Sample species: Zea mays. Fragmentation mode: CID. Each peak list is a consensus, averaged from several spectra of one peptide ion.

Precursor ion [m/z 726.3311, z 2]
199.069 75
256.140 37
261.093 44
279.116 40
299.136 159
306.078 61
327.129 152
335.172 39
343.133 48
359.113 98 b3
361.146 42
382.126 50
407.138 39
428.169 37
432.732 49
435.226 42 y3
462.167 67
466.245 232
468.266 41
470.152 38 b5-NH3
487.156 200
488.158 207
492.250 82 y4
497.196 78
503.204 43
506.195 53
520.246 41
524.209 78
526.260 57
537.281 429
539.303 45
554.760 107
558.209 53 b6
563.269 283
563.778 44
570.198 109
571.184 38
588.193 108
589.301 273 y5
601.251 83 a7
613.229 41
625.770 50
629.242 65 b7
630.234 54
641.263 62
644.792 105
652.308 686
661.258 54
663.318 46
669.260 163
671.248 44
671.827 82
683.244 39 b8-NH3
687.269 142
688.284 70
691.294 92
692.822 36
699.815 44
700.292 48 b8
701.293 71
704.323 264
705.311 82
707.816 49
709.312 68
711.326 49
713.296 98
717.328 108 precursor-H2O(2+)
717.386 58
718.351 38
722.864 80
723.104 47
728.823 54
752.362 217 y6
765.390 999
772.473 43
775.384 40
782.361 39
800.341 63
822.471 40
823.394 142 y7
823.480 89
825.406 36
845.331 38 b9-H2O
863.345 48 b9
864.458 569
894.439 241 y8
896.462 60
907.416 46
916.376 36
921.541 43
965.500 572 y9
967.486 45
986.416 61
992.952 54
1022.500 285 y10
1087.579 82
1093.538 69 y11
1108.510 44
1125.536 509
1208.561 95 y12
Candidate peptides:
#1 DQDAGAAAYPGPYR - 99%
Chemical formula: C63H90N18O22